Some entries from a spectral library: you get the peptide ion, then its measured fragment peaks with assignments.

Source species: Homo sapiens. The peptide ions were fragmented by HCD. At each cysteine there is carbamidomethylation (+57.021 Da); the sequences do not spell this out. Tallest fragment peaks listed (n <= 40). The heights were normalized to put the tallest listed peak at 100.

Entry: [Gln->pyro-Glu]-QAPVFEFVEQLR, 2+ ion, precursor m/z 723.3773
```
120.081,34 = immonium F
158.092,6 = y1-17
169.133,100 = internal PV-28
175.119,31 = y1
183.148,6
197.092,8
197.128,24 = internal PV
201.123,7
211.144,6
213.086,7
219.149,5
249.122,10 = internal FE-28
271.075,7
271.176,7 = y2-17
277.118,32 = internal FE
280.129,53 = b3
284.124,8
288.202,13 = y2
316.200,6
344.196,7 = internal PVF
351.202,48 = a4
376.187,5 = internal VFE
379.197,45 = b4
399.233,6 = y3-17
416.261,22 = y3
424.184,7 = internal FEF
473.238,15 = internal PVFE
498.269,5 = a5
526.265,13 = b5
527.275,5
545.302,32 = y4
567.313,7
644.371,35 = y5
791.439,79 = y6
872.534,11
902.465,9 = y7-18
920.482,63 = y7
1067.549,64 = y8
1090.633,7
1166.621,10 = y9
```
Confidence in the match: 99%